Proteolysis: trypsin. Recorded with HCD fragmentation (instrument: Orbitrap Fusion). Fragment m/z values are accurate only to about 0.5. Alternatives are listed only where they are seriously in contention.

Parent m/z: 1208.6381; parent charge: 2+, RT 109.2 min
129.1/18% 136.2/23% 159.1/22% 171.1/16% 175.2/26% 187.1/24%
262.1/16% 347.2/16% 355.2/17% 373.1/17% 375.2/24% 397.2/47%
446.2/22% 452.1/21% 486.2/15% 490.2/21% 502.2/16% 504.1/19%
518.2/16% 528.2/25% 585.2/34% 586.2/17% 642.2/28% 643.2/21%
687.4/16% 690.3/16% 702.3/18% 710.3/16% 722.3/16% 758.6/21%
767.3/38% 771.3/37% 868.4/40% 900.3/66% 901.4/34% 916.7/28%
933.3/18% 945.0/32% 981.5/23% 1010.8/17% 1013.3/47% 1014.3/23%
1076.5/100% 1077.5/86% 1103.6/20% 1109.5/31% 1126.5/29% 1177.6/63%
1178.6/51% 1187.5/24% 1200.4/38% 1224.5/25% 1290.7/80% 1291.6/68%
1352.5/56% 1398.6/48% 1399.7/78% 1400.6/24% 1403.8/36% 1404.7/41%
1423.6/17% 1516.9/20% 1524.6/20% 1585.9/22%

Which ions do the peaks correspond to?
{"175.2": "y(1)", "262.1": "y(2)", "375.2": "y(3)", "722.3": "y(6)", "1076.5": "y(9)", "1177.6": "y(10)", "1290.7": "y(11)", "1403.8": "y(12)", "702.3": "y(12)^2+", "1516.9": "y(13)", "916.7": "y(16)^2+", "945.0": "y(17)^2+", "1010.8": "y(18)^2+", "1103.6": "y(19)^2+", "397.2": "b(3)", "528.2": "b(4)", "585.2": "b(5)", "642.2": "b(6)", "771.3": "b(7)", "900.3": "b(8)", "1013.3": "b(9)", "1126.5": "b(10)", "136.2": "immonium Y", "159.1": "immonium W", "586.2": "b(5) M+1", "901.4": "b(8) M+1", "1014.3": "b(9) M+1", "1077.5": "y(9) M+1", "1178.6": "y(10) M+1", "1291.6": "y(11) M+1"}

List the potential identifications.
[-17.0265]-QVWMGGEELILTPKEYALLSR [very strong]

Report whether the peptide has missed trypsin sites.
Cleavage did not occur after K14; the total is 1.

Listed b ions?
b3, b4, b5, b6, b7, b8, b9 and b10.